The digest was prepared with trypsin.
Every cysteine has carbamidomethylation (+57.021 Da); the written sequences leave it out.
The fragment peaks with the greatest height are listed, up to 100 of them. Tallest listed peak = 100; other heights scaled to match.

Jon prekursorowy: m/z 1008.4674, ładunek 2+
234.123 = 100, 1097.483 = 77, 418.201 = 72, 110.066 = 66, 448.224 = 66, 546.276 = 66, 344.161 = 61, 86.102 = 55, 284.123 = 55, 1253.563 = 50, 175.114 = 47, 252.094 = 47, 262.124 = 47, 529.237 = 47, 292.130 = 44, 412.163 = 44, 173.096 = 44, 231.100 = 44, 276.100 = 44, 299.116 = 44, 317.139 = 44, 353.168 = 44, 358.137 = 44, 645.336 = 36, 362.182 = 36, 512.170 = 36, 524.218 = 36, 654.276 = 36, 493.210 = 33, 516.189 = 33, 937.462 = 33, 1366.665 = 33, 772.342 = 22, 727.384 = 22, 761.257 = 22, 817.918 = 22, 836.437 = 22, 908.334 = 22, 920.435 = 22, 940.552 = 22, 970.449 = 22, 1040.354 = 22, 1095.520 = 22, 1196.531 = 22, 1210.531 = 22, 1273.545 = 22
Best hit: NFVSDSLGVCYEVQGGER
Probability: 0.90
Theoretical neutral mass: 2014.9055 Da
Matched intensity: 39%
Peaks accounted for: {"234.12": "a2+", "262.12": "b2+", "344.16": "b3-NH3+", "418.20": "y4+", "448.22": "b4+", "529.24": "y5-NH3+", "546.28": "y5+", "645.34": "y6+", "920.44": "y8-NH3+", "937.46": "y8+", "1097.48": "y9+", "1196.53": "y10+", "1253.56": "y11+", "1366.67": "y12+"}